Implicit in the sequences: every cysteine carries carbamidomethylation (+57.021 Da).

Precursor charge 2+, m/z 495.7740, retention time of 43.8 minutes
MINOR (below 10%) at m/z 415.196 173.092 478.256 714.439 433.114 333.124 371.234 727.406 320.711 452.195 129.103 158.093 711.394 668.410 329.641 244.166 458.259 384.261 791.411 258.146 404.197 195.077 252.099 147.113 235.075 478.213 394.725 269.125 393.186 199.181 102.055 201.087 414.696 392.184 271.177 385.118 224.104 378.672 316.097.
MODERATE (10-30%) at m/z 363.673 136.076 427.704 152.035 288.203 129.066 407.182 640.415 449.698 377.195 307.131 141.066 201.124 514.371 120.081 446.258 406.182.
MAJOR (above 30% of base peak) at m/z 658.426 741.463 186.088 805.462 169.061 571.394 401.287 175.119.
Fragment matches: 175.119: y1 | 288.203: y2 | 401.287: y3 | 514.371: y4 | 571.394: y5 | 658.426: y6 | 805.462: y7 | 186.088: b2 | 333.124: b3 | 271.177: y2-NH3 | 384.261: y3-NH3 | 640.415: y6-H2O | 320.711: y6-H2O 2+ | 741.463: y7-CH4SO | 394.725: y7-NH3 2+ | 458.259: y8-H2O 2+ | 169.061: b2-NH3 | 269.125: b3-CH4SO | 316.097: b3-NH3 | 158.093: a2 | 235.075: int. M(ox)S | 258.146: int. SGI
Top hit: GQM(ox)SGILLR (secure, 99%)
Chemical formula: C41H75N13O13S | Bond coverage: 7 of 8 | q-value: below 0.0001 | Order not fixed by the main ion series: G1-Q2

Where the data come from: The study asks how loss of mitochondrial tRNA and ribosomal protein genes has reshaped the mitochondrial translation machinery, by comparing proteomes of purified mitochondria, purified chloroplasts and total leaf tissue across flowering plants with different mitochondrial gene content. Two biological replicates were taken per species and sample type. This subset holds the Arabidopsis thaliana purified chloroplast replicates. Sample conditions: organism: Arabidopsis thaliana; strain: Col-0; material: purified chloroplasts from rosette leaves; time: about 9 weeks after sowing; medium: potting mix, short day (10 h light); extract: PreOmics iST lysis, S-trap tryptic digest. Enzyme used for proteolysis: trypsin. Instrument used: Q Exactive HF. Fragmentation used: HCD.